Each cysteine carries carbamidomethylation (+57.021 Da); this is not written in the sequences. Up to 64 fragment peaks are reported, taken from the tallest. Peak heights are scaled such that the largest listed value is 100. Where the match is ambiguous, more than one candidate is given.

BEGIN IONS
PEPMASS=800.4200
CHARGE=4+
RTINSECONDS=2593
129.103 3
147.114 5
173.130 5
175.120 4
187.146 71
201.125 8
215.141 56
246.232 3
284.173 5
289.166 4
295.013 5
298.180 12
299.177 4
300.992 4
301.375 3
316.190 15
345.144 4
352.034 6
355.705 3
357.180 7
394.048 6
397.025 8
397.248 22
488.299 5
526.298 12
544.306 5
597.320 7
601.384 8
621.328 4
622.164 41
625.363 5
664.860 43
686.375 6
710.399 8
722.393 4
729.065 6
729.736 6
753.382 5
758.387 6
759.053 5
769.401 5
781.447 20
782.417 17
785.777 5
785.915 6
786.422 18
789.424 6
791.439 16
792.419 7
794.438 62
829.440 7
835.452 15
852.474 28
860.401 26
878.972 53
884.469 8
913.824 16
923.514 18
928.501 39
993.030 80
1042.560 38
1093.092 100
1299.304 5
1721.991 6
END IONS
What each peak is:
y1-H2O 129.103
y1 147.114
TLT-H2O internal 298.180
TLT internal 316.190
QES internal 345.144
y19+++ 729.065
b7-H2O 781.447
b7-NH3 782.417
y13++ 785.915
y13++ 13C 786.422
y14++ 835.452
y22+++ 852.474
b16++ 878.972
y16++ 928.501
y17++ 993.030
y18++ 1042.560
y19++ 1093.092
Assignment: ANRLMGRTLTVEVSVETIRNPQQQESLK selected as M+1 (medium); or AN[Deamidated]RLMGRTLTVEVSVETIRNPQQQESLK (very low)
A deamidated peptide is hard to tell from a heavier isotope of the unmodified one.
Protein's organism: Homo sapiens; Precursor neutral mass: 3197.651 Da (M+1 peak)

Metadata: Species sampled: Homo sapiens. Precursor fragmentation: HCD.